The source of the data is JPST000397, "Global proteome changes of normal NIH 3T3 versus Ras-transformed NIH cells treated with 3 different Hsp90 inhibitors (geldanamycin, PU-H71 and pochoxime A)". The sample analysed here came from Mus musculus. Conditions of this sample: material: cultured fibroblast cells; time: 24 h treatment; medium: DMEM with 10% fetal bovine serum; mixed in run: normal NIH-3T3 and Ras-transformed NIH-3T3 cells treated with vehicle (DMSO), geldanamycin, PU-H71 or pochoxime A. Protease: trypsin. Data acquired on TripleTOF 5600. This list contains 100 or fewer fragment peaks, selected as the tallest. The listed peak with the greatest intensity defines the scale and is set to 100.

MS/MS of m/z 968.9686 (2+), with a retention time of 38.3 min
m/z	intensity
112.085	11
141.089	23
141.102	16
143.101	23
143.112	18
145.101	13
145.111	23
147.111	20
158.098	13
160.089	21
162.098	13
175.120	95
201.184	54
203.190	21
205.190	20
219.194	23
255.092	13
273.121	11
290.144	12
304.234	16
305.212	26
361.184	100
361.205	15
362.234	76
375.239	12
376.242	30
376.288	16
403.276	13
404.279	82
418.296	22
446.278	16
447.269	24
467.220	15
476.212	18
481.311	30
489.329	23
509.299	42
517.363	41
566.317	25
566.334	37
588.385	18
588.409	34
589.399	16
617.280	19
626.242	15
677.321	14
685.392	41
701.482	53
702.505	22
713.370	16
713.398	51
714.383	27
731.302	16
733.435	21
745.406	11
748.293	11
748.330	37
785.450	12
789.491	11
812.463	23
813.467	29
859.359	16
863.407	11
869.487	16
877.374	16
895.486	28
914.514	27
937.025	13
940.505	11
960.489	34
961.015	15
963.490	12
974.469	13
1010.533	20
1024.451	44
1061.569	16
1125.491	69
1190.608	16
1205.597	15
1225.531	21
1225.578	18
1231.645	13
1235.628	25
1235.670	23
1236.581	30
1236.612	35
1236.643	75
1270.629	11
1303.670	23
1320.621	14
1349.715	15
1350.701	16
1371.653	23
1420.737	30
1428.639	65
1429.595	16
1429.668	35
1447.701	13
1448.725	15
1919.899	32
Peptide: (+304.21)-GFGFVTFENSADADR, almost certain
Modified residues: an iTRAQ 8-plex tag on the N-terminus
Elemental formula: C79[13C]7H125N22[15N]O28
Monoisotopic mass: 1935.9270 Da
Precursor error: -2.2 ppm
Bonds covered: 13 of 14
Precursor neutral mass: 1935.923 Da
Order not fixed by the main ion series: S10-A11
What each peak is:
175.120: y1
273.121: y2-NH3
290.144: y2
305.212: intact tag
361.184: y3
362.234: b1
476.212: y4
481.311: a2
509.299: b2
566.317: b3
713.398: b4
731.302: y7-NH3
748.330: y7
812.463: b5
859.359: y8-H2O
877.374: y8
895.486: b6-H2O
1024.451: y9
1125.491: y10
1303.670: b9
1428.639: y13